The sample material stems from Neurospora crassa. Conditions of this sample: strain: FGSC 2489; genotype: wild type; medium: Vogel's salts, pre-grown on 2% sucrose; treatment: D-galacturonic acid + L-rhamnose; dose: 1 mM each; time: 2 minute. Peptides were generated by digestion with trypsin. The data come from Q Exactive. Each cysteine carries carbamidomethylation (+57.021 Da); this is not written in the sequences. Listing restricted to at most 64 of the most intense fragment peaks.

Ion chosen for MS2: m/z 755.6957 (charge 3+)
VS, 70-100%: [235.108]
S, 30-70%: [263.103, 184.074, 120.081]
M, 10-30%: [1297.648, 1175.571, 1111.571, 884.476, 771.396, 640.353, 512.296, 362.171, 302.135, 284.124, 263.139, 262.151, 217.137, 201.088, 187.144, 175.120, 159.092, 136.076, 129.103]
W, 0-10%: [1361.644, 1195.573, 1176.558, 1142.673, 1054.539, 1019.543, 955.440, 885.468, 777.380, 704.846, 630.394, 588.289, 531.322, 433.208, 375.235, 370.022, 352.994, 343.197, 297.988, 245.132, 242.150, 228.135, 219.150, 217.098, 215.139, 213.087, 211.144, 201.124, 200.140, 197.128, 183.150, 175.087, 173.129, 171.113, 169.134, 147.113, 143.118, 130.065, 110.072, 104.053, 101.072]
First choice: DFVAETLQWGSM(ox)LMQHISR, 0.99
PTMs: oxidation on M12
Elemental formula: C99H153N27O30S2
Monoisotopic mass: 2264.0718 Da
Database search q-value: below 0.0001
Taxon: Neurospora crassa
Matched peaks:
| m/z | ion |
|---|---|
| 175.120 | y1 |
| 262.151 | y2 |
| 375.235 | y3 |
| 512.296 | y4 |
| 640.353 | y5 |
| 771.396 | y6 |
| 884.476 | y7 |
| 1175.571 | y10 |
| 588.289 | y10++ |
| 1361.644 | y11 |
| 263.103 | b2 |
| 362.171 | b3 |
| 433.208 | b4 |
| 1111.571 | y10-CH4SO |
| 1297.648 | y11-CH4SO |
| 235.108 | a2 |
| 143.118 | internal-VA-CO |
| 171.113 | internal-VA |
| 173.129 | internal-IS-CO |
| 187.144 | internal-TL-CO |
| 197.128 | internal-TL-H2O |
| 201.088 | internal-AE |
| 201.124 | internal-IS |
| 215.139 | internal-TL |
| 217.137 | internal-LM-CO |
| 242.150 | internal-LQ |
| 245.132 | internal-LM |
| 284.124 | internal-AET-H2O |
| 302.135 | internal-AET |
| 343.197 | internal-TLQ |
| 101.072 | imm. Q |
| 104.053 | imm. M |
| 110.072 | imm. H |
| 120.081 | imm. F |
| 159.092 | imm. W |